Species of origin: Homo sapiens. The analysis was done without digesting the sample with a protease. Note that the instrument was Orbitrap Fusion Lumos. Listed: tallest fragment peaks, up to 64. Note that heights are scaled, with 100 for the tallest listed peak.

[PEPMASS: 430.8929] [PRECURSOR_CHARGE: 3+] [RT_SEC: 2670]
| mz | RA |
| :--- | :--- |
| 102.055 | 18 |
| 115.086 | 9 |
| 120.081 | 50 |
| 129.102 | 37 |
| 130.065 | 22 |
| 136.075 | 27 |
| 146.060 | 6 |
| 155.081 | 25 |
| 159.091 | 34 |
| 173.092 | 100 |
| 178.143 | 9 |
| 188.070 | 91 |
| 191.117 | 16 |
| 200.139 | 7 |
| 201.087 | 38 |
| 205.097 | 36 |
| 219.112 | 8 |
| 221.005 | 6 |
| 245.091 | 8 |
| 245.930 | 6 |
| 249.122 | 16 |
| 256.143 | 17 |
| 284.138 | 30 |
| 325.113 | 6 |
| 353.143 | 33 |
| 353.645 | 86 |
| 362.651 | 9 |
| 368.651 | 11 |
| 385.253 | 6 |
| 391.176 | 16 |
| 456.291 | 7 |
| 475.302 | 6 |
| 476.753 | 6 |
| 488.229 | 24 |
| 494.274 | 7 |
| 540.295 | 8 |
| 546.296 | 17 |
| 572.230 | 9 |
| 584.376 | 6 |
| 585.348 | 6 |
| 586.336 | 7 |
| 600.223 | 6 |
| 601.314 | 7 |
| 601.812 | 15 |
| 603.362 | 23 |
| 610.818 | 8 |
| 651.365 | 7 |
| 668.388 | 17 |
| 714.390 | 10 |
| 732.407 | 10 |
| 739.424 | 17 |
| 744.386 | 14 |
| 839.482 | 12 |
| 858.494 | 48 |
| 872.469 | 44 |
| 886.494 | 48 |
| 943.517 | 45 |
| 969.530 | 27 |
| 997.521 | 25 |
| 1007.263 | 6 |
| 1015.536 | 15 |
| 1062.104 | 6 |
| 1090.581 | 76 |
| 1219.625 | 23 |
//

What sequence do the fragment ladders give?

Neutral mass 1289.657 Da (precursor m/z 430.8929, 3+).

Stepping through the y ions from the C-terminus, beginning from water plus a proton (19.018):
y1 205.097: +186.079 = W
y2 391.176: +186.079 = W
y3 488.229: +97.053 = P
y5 744.386: +256.157 = a gap that may be K + Q (this step gives no order)
y6 872.469: +128.083 = K
y7 943.517: +71.048 = A
y8 1090.581: +147.064 = F
y9 1219.625: +129.044 = E
From the final y ion to the full peptide (MH+): 71.04 = A

That gives AEFAK<256.157>PWW; these steps do not settle the rest.

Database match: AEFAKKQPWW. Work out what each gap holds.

- KQ: calculated 256.154, observed 256.157
The whole peptide comes to 1289.656 Da, against 1289.657 measured.

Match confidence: very high
Labelled peaks: y1 +W at 205.10; y2 +W at 391.18; y3 +P at 488.23; y5 +KQ at 744.39; y6 +K at 872.47; y7 +A at 943.52; y8 +F at 1090.58; y9 +E at 1219.63; b2 +AE at 201.09; y9-H2O++ at 601.31; a2 at 173.09; KKQ internal at 385.25; AKKQ internal at 456.29; FAKK internal at 475.30; KQPW internal at 540.30; E immonium at 102.06; F immonium at 120.08; W immonium at 159.09